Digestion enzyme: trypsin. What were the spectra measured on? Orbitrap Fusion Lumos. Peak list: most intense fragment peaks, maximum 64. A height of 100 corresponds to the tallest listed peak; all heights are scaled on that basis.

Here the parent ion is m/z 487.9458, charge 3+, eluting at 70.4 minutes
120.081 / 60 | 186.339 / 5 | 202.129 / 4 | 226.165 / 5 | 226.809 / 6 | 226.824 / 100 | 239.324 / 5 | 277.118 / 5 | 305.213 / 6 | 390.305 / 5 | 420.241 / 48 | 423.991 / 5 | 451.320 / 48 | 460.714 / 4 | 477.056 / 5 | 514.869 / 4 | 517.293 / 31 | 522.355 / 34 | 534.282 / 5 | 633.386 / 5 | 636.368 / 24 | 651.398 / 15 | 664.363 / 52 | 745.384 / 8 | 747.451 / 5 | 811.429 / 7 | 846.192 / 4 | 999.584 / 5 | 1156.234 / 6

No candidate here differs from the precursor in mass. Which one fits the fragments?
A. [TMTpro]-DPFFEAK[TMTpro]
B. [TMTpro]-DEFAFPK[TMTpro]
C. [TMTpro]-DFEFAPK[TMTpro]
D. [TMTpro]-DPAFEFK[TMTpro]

(A)
Per candidate, the matched b and y ions number 8 for A, 3 for B, 3 for C and 4 for D.

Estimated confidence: firm
Annotated peaks: y1 = 451.320 | y1(2+) = 226.165 | y2 = 522.355 | y3 = 651.398 | b1 = 420.241 | b2 = 517.293 | b3 = 664.363 | b4 = 811.429 | y3-18 = 633.386 | a3 = 636.368 | int(FE) = 277.118 | F immonium = 120.081 | cleaved tag = 305.213